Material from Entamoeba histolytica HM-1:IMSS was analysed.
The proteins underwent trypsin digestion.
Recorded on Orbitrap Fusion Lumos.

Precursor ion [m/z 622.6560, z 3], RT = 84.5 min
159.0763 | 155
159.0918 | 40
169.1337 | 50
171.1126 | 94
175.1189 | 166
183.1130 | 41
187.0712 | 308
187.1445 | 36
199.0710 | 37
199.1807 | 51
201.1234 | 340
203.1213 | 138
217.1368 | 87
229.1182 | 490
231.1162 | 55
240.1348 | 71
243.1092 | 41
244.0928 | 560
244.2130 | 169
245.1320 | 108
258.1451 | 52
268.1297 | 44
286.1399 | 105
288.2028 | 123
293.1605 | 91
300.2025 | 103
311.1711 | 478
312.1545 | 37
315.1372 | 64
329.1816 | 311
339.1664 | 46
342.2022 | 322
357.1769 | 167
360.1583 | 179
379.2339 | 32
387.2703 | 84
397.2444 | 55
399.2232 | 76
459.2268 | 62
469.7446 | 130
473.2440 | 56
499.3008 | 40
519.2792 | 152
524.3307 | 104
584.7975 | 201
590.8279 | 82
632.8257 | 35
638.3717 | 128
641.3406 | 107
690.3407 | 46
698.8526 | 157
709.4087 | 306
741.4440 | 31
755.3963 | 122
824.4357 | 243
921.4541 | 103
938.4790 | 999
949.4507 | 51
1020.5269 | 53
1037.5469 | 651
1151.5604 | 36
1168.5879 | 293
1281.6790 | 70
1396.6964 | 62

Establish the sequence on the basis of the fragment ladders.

Precursor: m/z 622.6560; charge: 3+; neutral mass: 1864.946 Da.

For the y series, read from the C-terminus and start from water plus a proton (19.018):
y1 175.1189: +156.1011 = R
y2 288.2028: +113.0839 = L/I
y3 387.2703: +99.0675 = V
y4 524.3307: +137.0604 = H
y5 638.3717: +114.0410 = N
y6 709.4087: +71.0370 = A
y7 824.4357: +115.0270 = D
y8 938.4790: +114.0433 = N
y9 1037.5469: +99.0679 = V
y10 1168.5879: +131.0410 = M
y11 1281.6790: +113.0911 = L/I
y12 1396.6964: +115.0174 = D
Remaining mass between the last y ion and MH+: 469.26 = an unresolved gap

b series, read from the N-terminus, starting from a proton (1.007):
b? 187.0712: +186.0639 = tentatively W, or A + D, or E + G, order unknown
b? 244.0928: +57.0216 = G
b? 357.1769: +113.0841 = L/I

Joining the ladders at b 357.1769 and y 1396.6964: 113.09 = L/I

From these steps alone: <186.0639>GLLDLMVNDANHVLR. Mass does not tell L from I, so L stands for either.

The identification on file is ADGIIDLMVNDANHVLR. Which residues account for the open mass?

186.0639: AD, 186.064 by calculation
Its calculated mass is 1864.947 Da, and the precursor gives 1864.946.

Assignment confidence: confident, 99%
Identified fragments:
* 159.08 = a2
* 171.11 = GI internal
* 175.12 = y1
* 187.07 = b2
* 201.12 = ID-28 internal
* 203.12 = MV-28 internal
* 217.14 = LM-28 internal
* 229.12 = ID internal
* 231.12 = MV internal
* 244.09 = b3
* 245.13 = LM internal
* 286.14 = DGI internal
* 288.20 = y2
* 329.18 = a4
* 339.17 = b4-18
* 342.20 = IID internal
* 357.18 = b4
* 360.16 = DLM internal
* 387.27 = y3
* 399.22 = DGII internal
* 459.23 = DLMV internal
* 469.74 = y8(2+)
* 473.24 = IDLM internal
* 519.28 = y9(2+)
* 524.33 = y4
* 584.80 = y10(2+)
* 632.83 = y11-17(2+)
* 638.37 = y5
* 641.34 = y11(2+)
* 690.34 = y12-17(2+)
* 698.85 = y12(2+)
* 709.41 = y6
* 755.40 = y13(2+)
* 824.44 = y7
* 921.45 = y8-17
* 938.48 = y8
* 1020.53 = y9-17
* 1037.55 = y9
* 1151.56 = y10-17
* 1168.59 = y10
* 1281.68 = y11
* 1396.70 = y12